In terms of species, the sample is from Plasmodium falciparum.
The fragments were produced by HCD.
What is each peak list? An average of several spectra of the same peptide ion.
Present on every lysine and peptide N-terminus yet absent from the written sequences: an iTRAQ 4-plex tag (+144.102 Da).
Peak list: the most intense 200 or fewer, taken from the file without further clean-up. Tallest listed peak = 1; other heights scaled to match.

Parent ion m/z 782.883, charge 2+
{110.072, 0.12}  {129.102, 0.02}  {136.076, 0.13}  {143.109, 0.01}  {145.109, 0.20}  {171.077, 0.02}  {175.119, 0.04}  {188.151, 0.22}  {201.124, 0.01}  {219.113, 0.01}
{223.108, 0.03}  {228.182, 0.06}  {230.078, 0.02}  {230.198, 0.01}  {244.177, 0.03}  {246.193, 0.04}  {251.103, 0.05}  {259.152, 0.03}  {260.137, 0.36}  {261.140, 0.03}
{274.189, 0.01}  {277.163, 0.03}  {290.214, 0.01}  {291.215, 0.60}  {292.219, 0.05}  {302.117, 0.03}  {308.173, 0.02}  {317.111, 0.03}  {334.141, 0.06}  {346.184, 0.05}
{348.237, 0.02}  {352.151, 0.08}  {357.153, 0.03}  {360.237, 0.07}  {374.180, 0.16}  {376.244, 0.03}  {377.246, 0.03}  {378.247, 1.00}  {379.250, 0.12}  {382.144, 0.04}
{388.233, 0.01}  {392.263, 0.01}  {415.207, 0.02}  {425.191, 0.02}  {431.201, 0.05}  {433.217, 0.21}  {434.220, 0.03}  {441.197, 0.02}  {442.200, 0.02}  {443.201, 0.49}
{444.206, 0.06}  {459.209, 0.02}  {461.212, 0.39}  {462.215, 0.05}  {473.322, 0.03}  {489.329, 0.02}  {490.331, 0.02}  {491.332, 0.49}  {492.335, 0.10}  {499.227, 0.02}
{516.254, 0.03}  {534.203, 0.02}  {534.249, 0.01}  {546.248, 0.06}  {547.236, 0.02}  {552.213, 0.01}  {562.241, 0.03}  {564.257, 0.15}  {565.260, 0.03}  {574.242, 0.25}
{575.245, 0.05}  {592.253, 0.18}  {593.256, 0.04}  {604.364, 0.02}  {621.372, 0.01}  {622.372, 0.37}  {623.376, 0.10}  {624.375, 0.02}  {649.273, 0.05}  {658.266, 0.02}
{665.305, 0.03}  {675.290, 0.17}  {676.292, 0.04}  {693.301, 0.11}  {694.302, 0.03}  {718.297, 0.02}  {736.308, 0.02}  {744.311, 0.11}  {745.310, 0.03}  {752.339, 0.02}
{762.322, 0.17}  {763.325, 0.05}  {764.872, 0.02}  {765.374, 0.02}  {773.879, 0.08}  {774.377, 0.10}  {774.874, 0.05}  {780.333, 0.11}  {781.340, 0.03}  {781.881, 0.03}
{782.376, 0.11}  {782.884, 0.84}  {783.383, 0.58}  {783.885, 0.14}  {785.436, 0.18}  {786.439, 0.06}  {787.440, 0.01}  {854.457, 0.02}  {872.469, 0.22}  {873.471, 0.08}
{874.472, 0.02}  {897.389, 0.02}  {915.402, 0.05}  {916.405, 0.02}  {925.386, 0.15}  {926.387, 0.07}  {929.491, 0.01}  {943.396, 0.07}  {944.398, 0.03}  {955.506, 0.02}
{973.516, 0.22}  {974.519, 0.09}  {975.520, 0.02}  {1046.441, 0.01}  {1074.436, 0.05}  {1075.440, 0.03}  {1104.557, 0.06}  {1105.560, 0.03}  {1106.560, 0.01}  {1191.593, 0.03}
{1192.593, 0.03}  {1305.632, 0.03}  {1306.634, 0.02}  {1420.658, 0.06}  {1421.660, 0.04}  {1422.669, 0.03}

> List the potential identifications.
* DNSMTSYMLSK [99%]

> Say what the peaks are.
136.076 (imm Y), 145.109 (whole tag), 201.124 (int LS), 223.108 (int SY-CO), 251.103 (int SY), 260.137 (b1), 261.140 (b1 13C), 274.189 (y1-NH3), 291.215 (y1), 292.219 (y1 13C), 334.141 (int TSY-H2O), 346.184 (a2), 352.151 (int TSY), 357.153 (b2-NH3), 360.237 (y2-H2O), 374.180 (b2), 378.247 (y2), 379.250 (y2 13C), 382.144 (int SYM), 433.217 (a3), 434.220 (a3 13C), 443.201 (b3-H2O), 444.206 (b3-H2O 13C), 461.212 (b3), 462.215 (b3 13C), 473.322 (y3-H2O), 491.332 (y3), 492.335 (y3 13C), 564.257 (a4), 565.260 (a4 13C), 574.242 (b4-H2O), 575.245 (b4-H2O 13C), 592.253 (b4), 593.256 (b4 13C), 604.364 (y4-H2O), 622.372 (y4), 623.376 (y4 13C), 624.375 (y4 13C2), 665.305 (a5), 675.290 (b5-H2O), 676.292 (b5-H2O 13C), 693.301 (b5), 694.302 (b5 13C), 752.339 (a6), 762.322 (b6-H2O), 763.325 (b6-H2O 13C), 773.879 (prec-H2O++), 774.377 (prec-NH3++), 774.874 (prec-NH3++ 13C), 780.333 (b6), 781.340 (b6 13C), 782.884 (prec++), 783.383 (prec++ 13C), 783.885 (prec++ 13C2), 785.436 (y5), 786.439 (y5 13C), 787.440 (y5 13C2), 854.457 (y6-H2O), 872.469 (y6), 873.471 (y6 13C), 874.472 (y6 13C2), 915.402 (a7), 916.405 (a7 13C), 925.386 (b7-H2O), 926.387 (b7-H2O 13C), 943.396 (b7), 944.398 (b7 13C), 955.506 (y7-H2O), 973.516 (y7), 974.519 (y7 13C), 975.520 (y7 13C2), 1046.441 (a8), 1074.436 (b8), 1075.440 (b8 13C), 1104.557 (y8), 1105.560 (y8 13C), 1106.560 (y8 13C2), 1191.593 (y9), 1192.593 (y9 13C), 1305.632 (y10), 1306.634 (y10 13C)

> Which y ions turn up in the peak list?
y1, y2, y3, y4, y5, y6, y7, y8, y9 and y10.

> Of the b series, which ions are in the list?
b1, b2, b3, b4, b5, b6, b7 and b8.

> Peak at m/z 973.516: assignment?
You are looking at y7 at m/z 973.516, which corresponds to the last 7 residues (TSYMLSK), charge 1+.